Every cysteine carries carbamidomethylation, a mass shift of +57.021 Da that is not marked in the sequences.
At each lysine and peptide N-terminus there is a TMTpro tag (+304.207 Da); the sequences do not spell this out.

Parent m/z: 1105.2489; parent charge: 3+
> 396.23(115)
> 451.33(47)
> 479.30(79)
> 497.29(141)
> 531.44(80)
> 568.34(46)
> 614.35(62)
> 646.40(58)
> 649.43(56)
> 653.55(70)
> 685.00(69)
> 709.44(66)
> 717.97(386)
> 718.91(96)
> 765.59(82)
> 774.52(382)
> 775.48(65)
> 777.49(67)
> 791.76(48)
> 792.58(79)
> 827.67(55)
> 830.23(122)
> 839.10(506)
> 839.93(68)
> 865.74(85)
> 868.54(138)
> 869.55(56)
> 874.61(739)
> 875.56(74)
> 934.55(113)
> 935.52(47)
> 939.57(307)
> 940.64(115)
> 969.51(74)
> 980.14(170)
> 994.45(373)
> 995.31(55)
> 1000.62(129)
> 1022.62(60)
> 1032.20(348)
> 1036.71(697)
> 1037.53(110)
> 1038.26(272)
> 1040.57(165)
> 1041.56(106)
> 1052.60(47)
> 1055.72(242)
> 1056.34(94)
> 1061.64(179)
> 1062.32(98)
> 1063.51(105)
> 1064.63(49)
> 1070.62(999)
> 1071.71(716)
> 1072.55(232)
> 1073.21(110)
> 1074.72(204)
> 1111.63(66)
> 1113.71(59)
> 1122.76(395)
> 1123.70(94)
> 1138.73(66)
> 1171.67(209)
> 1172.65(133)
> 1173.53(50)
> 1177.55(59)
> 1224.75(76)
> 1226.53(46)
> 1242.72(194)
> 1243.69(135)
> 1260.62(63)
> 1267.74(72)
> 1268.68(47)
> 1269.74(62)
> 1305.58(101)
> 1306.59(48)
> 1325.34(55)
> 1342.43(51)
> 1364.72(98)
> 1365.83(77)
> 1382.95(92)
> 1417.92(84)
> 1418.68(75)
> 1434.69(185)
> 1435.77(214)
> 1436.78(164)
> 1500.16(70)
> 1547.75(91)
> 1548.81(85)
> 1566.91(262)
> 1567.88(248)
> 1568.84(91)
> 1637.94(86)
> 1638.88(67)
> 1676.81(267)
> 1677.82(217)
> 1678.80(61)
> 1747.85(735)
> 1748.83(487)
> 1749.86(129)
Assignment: LLDQCENQELEAPGGIATPPVYGQLLAL (confidence 0.99)
Elemental formula: C141[13C]7H238N34[15N]2O47S
Calculated monoisotopic mass: 3312.7236 Da
Backbone bonds with an ion: 17 of 27
From protein: COP9 signalosome complex subunit 8 (COPS8, Q99627)
Taxon: Homo sapiens
Precursor neutral mass: 3312.725 Da
Ions assigned:
531.44: b(2)
614.35: y(6)
646.40: b(3)
717.97: b(9)++
774.52: b(4)
775.48: b(4) M+1
777.49: y(7)
839.10: b(11)++
874.61: b(12)++
934.55: b(5)
935.52: b(5) M+1
980.14: b(15)++
1036.71: b(16)++
1052.60: y(10)-H2O
1063.51: b(6)
1064.63: b(6) M+1
1070.62: y(10)
1071.71: y(10) M+1
1113.71: b(18)-H2O++
1122.76: b(18)++
1171.67: y(11)
1172.65: y(11) M+1
1177.55: b(7)
1224.75: y(12)-H2O
1242.72: y(12)
1243.69: y(12) M+1
1305.58: b(8)
1306.59: b(8) M+1
1434.69: b(9)
1547.75: b(10)
1548.81: b(10) M+1
1566.91: y(16)
1567.88: y(16) M+1
1637.94: y(17)
1638.88: y(17) M+1
1676.81: b(11)
1677.82: b(11) M+1
1747.85: b(12)
1748.83: b(12) M+1

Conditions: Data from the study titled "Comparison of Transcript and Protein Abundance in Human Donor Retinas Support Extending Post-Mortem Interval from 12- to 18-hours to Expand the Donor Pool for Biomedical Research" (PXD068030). The sample was taken from Homo sapiens. Conditions of this sample: material: retina (macular punch inferior to fovea); mixed in multiplex: post-mortem interval 12 h and 18 h, 7 donors; fraction: high pH fraction 26% acetonitrile. Proteolysis was carried out with trypsin. Fragmentation: CID; instrument: Orbitrap Eclipse. Fragment m/z values are accurate only to about 0.5.